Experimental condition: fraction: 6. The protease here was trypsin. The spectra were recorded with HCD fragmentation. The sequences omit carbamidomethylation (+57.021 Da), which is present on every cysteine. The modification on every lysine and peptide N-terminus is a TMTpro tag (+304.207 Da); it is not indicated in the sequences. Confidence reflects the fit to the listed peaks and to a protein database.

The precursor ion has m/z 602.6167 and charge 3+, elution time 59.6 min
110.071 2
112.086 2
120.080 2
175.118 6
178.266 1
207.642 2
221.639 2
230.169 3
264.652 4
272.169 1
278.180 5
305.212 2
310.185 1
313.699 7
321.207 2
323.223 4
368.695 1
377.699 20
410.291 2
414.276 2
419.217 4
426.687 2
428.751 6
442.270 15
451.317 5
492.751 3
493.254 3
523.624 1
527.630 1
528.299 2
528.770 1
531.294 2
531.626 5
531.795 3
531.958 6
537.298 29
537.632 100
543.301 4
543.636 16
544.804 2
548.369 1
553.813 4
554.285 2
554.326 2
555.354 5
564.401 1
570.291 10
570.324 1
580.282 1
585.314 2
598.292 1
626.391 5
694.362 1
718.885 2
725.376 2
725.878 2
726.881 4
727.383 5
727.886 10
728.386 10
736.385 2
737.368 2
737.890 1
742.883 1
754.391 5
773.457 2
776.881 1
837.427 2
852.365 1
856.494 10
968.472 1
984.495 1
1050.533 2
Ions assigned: 175.118 y1 +R, 852.365 y6, 426.687 y6(2+), 442.270 b1 +H, 221.639 b1(2+), 555.354 b2 +I, 278.180 b2(2+), 626.391 b3 +A, 313.699 b3(2+), 773.457 b4 +F, 528.299 y4-98, 264.652 y4-98(2+), 754.391 y6-98, 377.699 y6-98(2+), 856.494 b5-98, 428.751 b5-98(2+), 414.276 a1, 110.071 Imm-H, 112.086 Imm-R-17, 120.080 Imm-F, 305.212 whole tag
Proposed peptides:
#1 HIAFT[Phospho]PES[Phospho]QRR, 0.99
Chemical formula: C66[13C]7H119N21[15N]2O26P2 | Error: -3.6 ppm | Matched intensity: 28% | Backbone bonds with an ion: 6 of 10 | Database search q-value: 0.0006 | Precursor neutral mass: 1804.828 Da | Residues the ladder does not order: P6-R10